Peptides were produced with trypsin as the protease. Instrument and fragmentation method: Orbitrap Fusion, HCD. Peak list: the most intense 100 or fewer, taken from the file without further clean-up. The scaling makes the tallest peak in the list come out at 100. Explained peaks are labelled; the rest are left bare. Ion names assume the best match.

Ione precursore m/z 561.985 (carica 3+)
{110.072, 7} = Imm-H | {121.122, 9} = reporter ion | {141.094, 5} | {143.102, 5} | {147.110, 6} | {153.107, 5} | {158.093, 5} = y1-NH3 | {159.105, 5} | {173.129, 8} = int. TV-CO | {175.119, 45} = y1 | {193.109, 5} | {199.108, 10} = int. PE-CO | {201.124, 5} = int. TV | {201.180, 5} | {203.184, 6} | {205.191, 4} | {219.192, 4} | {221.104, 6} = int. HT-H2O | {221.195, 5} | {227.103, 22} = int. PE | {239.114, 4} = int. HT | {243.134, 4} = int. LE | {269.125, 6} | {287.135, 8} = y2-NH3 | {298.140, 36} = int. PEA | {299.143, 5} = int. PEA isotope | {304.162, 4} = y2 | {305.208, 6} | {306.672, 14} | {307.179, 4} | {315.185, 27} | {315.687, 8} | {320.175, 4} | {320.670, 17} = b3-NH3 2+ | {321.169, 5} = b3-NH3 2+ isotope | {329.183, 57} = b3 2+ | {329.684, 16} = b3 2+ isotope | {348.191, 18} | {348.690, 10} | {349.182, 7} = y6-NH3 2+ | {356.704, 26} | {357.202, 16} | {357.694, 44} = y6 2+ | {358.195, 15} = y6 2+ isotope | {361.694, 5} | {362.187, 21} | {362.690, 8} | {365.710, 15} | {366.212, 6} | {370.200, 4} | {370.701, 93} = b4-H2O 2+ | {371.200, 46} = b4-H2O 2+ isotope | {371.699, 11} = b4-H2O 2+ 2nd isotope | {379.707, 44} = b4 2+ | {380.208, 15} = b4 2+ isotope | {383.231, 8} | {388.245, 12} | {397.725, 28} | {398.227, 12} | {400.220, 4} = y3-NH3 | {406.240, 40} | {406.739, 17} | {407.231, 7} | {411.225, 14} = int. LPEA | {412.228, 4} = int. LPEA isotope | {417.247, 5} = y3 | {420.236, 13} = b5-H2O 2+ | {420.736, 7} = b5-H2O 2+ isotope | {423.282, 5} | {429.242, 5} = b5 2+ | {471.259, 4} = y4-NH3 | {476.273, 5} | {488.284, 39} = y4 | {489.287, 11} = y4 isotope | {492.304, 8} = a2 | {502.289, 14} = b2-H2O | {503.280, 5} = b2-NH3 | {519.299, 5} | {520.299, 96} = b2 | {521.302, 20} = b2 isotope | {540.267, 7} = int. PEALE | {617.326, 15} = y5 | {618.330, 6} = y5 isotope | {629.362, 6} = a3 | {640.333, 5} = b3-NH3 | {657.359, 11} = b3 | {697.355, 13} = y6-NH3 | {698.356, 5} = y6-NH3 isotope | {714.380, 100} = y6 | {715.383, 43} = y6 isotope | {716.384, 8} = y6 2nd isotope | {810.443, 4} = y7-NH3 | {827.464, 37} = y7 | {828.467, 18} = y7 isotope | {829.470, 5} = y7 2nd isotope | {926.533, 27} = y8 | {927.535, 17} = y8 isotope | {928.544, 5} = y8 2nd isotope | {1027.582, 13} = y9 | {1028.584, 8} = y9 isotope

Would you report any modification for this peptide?
Yes, as follows: an iTRAQ 8-plex tag on the N-terminus.

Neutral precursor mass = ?
Mass (neutral) 1682.933 Da, computed as (m/z − 1.00728) × 3.

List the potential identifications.
(+304.21)-TNHTVLPEALER [very strong, 99%]

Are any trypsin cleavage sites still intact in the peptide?
The peptide contains none.

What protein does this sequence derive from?
Glycogen phosphorylase, muscle form (PYGM, P00489, Oryctolagus cuniculus), residues 376 to 387; number of other genes with the same peptide: 42.

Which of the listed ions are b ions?
b2, b3, b4 and b5.